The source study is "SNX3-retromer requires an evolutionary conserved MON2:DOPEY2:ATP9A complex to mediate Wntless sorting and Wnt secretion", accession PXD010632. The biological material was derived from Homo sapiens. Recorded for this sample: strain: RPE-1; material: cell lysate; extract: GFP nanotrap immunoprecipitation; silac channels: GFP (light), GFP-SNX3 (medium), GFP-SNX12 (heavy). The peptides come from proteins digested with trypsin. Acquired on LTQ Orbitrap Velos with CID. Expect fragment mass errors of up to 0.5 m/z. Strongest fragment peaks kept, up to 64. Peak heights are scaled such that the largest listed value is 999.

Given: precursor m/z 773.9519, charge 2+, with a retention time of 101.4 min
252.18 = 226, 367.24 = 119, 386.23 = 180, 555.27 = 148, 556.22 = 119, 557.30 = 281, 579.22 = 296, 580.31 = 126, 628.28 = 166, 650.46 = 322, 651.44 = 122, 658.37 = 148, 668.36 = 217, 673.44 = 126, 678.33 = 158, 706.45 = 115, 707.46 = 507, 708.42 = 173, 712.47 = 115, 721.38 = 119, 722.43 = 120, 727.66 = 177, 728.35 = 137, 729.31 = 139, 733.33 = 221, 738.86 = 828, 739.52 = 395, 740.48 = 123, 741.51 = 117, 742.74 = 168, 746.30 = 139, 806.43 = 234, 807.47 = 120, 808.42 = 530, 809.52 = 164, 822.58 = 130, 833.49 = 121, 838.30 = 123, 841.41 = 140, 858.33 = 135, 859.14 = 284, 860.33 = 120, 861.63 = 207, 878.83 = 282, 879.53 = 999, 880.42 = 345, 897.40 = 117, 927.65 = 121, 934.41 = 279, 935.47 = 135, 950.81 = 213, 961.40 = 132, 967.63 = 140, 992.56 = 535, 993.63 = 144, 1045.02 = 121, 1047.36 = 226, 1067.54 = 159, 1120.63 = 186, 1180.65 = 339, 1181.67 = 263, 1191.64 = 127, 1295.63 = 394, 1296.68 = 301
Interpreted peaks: 252.18 y2 +PK[Label:13C(6)15N(2)]; 367.24 y3 +D; 650.46 y6 +GII; 707.46 y7 +G; 808.42 y8 +T; 879.53 y9 +A; 992.56 y10 +I; 1120.63 y11 +Q; 1191.64 y12 +A; 555.27 b5; 668.36 b6 +I; 739.52 b7 +A; 897.40 b9 +TG; 1067.54 b11 +GI; 1180.65 b12 +I; 1295.63 b13 +D; 721.38 b7-H2O; 722.43 b7-NH3; 708.42 y7 isotope; 740.48 b7 isotope; 809.52 y8 isotope; 880.42 y9 isotope; 993.63 y10 isotope; 1181.67 b12 isotope; 1296.68 b13 isotope
Assignment: LLEAQIATGGIIDPK[Label:13C(6)15N(2)]
Confidence in the match: very strong
Molecular formula: C63[13C]6H119N15[15N]2O22
Error: +2.3 ppm
Source protein: Desmoplakin (DSP, P15924)
Position in protein: 2367-2381